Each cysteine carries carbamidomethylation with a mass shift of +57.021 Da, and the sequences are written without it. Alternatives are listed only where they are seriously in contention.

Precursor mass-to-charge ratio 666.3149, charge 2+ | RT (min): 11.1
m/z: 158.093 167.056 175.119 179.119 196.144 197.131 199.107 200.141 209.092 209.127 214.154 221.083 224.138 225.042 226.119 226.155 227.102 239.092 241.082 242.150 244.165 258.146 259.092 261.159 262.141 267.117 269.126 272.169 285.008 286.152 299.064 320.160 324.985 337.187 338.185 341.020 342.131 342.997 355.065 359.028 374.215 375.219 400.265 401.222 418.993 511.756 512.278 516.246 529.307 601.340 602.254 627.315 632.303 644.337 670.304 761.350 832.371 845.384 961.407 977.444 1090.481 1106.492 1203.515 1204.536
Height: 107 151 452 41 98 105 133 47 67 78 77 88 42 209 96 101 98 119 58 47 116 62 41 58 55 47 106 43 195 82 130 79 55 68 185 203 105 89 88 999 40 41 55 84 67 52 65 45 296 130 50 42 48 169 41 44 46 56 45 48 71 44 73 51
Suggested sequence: KPEDW(+31.99)DERPK 0.90
Modifications: dioxidation on W5
Chemical formula: C57H86N16O21
Calculated mass: 1330.6153 Da
Precursor mass error: -0.1 ppm
Intensity explained: 18%
Bonds covered: 7 of 9
Source protein: Calnexin (CANX, P27824)
Identified fragments: 209.127 = b2-NH3, 226.155 = b2, 244.165 = y2, 337.187 = b3-H2O, 400.265 = y3, 512.278 = y4-NH3, 529.307 = y4, 627.315 = y5-NH3, 644.337 = y5, 845.384 = y6-NH3, 977.444 = y7, 1106.492 = y8, 1203.515 = y9

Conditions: Species sampled: Homo sapiens. Sample details: material: chorionic villus. Cleaved with trypsin. Mass spectrometer: Q Exactive.